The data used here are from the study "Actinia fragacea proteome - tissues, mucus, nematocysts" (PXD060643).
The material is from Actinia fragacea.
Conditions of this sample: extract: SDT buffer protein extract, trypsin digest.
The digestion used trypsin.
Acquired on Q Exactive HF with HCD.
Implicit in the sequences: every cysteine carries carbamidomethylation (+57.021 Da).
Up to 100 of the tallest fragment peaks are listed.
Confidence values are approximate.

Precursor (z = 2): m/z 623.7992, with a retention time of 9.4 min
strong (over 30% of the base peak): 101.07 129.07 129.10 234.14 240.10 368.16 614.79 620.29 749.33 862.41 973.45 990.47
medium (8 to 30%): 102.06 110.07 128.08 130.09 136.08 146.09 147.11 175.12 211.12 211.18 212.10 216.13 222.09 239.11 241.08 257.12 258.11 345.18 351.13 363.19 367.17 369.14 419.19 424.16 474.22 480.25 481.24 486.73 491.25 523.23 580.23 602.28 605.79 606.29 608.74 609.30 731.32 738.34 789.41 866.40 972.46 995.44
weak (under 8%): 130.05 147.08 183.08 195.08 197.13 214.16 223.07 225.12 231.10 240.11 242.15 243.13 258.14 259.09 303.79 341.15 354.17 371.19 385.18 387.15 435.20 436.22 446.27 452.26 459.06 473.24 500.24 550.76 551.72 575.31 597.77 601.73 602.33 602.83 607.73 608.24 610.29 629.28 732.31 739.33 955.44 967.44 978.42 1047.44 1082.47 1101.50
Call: QQQLEEQESK, 99%
PTMs: none
Calculated monoisotopic mass: 1245.5837 Da
Mass error: +0.1 ppm
Matched intensity: 72%
Cleavages seen: 8 of 9
Protein: Cysteine--tRNA ligase, cytoplasmic (LOC116294167, A0A6P8HY84)
Position in protein: 678-687
Observed mass: 1245.584 Da
Order not shown by the fragments: none
Assigned peaks:
101.07: a1
102.06: immonium E
129.10: y1-H2O
130.09: y1-NH3
147.11: y1
214.16: int. QL-CO
216.13: y2-H2O
225.12: int. LE-H2O
231.10: int. EE-CO
234.14: y2
239.11: b2-H2O
240.10: b2-NH3
241.08: int. EE-H2O
242.15: int. QL
243.13: int. LE
257.12: b2
258.11: int. EQ
259.09: int. EE
345.18: y3-H2O
363.19: y3
367.17: b3-H2O
368.16: b3-NH3
369.14: int. EEQ-H2O
371.19: int. QLE
385.18: b3
387.15: int. EEQ
473.24: y4-H2O
474.22: y4-NH3
480.25: b4-H2O
481.24: b4-NH3
486.73: y8-H2O++
491.25: y4
500.24: int. QLEE
550.76: y9-H2O++
602.28: y5-H2O
609.30: b5-H2O
610.29: b5-NH3
614.79: precursor-H2O++
620.29: y5
731.32: y6-H2O
738.34: b6-H2O
749.33: y6
862.41: y7
866.40: b7-H2O
972.46: y8-H2O
973.45: y8-NH3
990.47: y8
995.44: b8-H2O
1082.47: b9-H2O
1101.50: y9-NH3